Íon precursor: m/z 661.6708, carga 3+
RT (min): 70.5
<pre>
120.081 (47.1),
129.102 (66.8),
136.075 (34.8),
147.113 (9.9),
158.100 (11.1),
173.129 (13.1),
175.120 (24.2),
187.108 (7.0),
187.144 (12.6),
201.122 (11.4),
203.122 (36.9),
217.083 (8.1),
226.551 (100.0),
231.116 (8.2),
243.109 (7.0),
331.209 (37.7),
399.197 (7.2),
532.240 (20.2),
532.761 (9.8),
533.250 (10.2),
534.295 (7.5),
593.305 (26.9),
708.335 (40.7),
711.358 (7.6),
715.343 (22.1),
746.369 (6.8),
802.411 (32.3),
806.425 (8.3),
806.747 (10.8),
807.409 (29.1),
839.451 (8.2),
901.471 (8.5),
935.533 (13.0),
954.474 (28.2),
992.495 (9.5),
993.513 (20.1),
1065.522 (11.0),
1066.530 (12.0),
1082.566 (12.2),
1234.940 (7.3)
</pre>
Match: AAKPGYVDVQFVDFDGVR
Estimated confidence: highly likely
Modified residues: none; Chemical formula: C91H135N23O27; Precursor mass error: +0.4 ppm; Bonds covered: 8 of 17; Protein match: Arp2/3 complex 34 kDa subunit (FOMPIDRAFT_162548, S8DLP8)
Peak annotations:
mz,ion
120.081,immonium F
136.075,immonium Y
175.120,y1
331.209,y3
532.240,internal PGYVD
532.761,y9-H2O++
533.250,y9-NH3++
593.305,y5
708.335,y6
802.411,b8
807.409,y7
901.471,b9
954.474,y8

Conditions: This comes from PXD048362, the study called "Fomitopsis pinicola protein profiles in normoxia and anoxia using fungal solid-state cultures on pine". Species of origin: Fomitopsis pinicola. Proteolytic enzyme: trypsin. The spectra were recorded on Orbitrap Exploris 480.